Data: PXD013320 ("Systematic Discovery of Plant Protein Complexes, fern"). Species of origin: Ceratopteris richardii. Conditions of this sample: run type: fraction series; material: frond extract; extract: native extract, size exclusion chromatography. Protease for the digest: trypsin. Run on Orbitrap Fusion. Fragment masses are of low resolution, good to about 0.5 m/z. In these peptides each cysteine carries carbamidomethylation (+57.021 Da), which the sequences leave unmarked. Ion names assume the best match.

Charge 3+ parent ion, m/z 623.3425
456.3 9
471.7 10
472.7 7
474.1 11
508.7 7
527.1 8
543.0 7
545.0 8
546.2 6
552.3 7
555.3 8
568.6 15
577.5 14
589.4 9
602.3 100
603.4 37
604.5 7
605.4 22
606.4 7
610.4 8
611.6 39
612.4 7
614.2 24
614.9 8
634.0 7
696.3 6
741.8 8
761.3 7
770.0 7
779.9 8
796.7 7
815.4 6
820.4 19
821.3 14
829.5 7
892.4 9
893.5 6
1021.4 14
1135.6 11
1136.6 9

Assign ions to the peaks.
474.1 [y4] | 602.3 [y6 +GA] | 829.5 [y8 +NI] | 820.4 [y15²⁺] | 634.0 [b11²⁺] | 696.3 [b6-H2O] | 892.4 [b8-H2O] | 1021.4 [b9-H2O] | 577.5 [b10²⁺ or y11²⁺] | 603.4 [y6 isotope] | 893.5 [b8-H2O isotope]

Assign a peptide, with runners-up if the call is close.
EVELKDPVENIGASLVR
Certainty: 0.99

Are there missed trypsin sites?
1; cleavage was missed after K5.